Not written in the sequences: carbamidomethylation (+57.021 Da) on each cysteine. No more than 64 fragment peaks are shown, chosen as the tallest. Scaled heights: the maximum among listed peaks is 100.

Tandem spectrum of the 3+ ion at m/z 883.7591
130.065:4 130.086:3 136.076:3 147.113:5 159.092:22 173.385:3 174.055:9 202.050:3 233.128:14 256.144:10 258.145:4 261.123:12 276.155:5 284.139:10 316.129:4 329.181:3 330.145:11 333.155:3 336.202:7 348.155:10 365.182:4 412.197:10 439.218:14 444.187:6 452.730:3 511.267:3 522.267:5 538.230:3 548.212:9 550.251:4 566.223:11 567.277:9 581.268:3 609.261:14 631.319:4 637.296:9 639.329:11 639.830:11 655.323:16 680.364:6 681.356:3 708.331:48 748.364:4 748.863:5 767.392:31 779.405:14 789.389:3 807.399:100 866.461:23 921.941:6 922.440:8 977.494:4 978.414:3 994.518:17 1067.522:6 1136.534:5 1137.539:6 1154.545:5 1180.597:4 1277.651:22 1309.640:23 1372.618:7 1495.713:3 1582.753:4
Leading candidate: VVHGEDAVPYSW[Dioxidation]PWQVSLQYEK, probable, 90%
Chemical formula: C123H173N29O37 | Intensity explained: 82% | Bonds covered: 18 of 21 | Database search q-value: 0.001 | Measured neutral mass: 2648.255 Da
Labelled peaks:
130.065 4 n/a
130.086 3 y1-NH3
136.076 3 imm(Y)
147.113 5 y1
159.092 22 imm(W)
173.385 3 n/a
174.055 9 n/a
202.050 3 n/a
233.128 14 internal PY-CO
256.144 10 n/a
258.145 4 y2-H2O
261.123 12 internal PY
276.155 5 y2
284.139 10 y4(2+)
316.129 4 internal W[Dioxidation]P
329.181 3 internal SLQ
330.145 11 internal PYS-H2O
333.155 3 n/a
336.202 7 b3
348.155 10 internal PYS
365.182 4 n/a
412.197 10 internal PWQ
439.218 14 y3
444.187 6 n/a
452.730 3 b9(2+)
511.267 3 internal PWQV
522.267 5 b5
538.230 3 n/a
548.212 9 n/a
550.251 4 y4-NH3
566.223 11 internal PYSW[Dioxidation]
567.277 9 y4
581.268 3 n/a
609.261 14 n/a
631.319 4 n/a
637.296 9 b6
639.329 11 y10(2+)
639.830 11 y10(2+) isotope
655.323 16 n/a
680.364 6 y5
681.356 3 n/a
708.331 48 b7
748.364 4 y11(2+)
748.863 5 y11(2+) isotope
767.392 31 y6
779.405 14 a8
789.389 3 b8-H2O
807.399 100 b8
866.461 23 y7
921.941 6 y14(2+)
922.440 8 y14(2+) isotope
977.494 4 y8-NH3
978.414 3 n/a
994.518 17 y8
1067.522 6 b10
1136.534 5 b11-H2O
1137.539 6 b11-H2O isotope
1154.545 5 b11
1180.597 4 y9
1277.651 22 y10
1309.640 23 n/a
1372.618 7 b12
1495.713 3 y11
1582.753 4 y12

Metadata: Protease: trypsin. The instrument in this experiment was Orbitrap Fusion; ions were fragmented by HCD.